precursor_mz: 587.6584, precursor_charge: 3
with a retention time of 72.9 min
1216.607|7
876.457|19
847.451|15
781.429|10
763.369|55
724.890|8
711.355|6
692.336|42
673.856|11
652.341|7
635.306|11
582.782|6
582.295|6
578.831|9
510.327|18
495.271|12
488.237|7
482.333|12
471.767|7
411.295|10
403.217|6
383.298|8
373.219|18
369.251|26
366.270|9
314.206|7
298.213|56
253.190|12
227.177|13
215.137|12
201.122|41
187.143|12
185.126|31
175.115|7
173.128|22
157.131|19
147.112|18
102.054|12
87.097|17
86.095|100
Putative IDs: {"SLLTISGEIDTK(+43.01)ALEK": "unlikely", "SLLTISGEIDTKALEK(+43.01)": "unlikely"}
Measured neutral mass: 1759.953 Da
Interpreted peaks (top candidate):
86.095  imm. L/I
201.122  b2
173.128  a2
510.327  b5-H2O
147.112  y1
847.451  y7
102.054  imm. E
673.856  y12²⁺
314.206  b3
471.767  y8-H2O²⁺
1216.607  y11-NH3

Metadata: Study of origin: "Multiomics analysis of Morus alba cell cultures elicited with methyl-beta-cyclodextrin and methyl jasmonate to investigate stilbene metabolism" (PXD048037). The biological source of the sample is Morus alba. Conditions of this sample: material: suspension culture cells; extract: total protein, phenol extraction, tryptic digest. The enzyme used for digestion was trypsin. The mass spectrometer used was 6550 iFunnel Q-TOF LC/MS, with CID as the fragmentation method.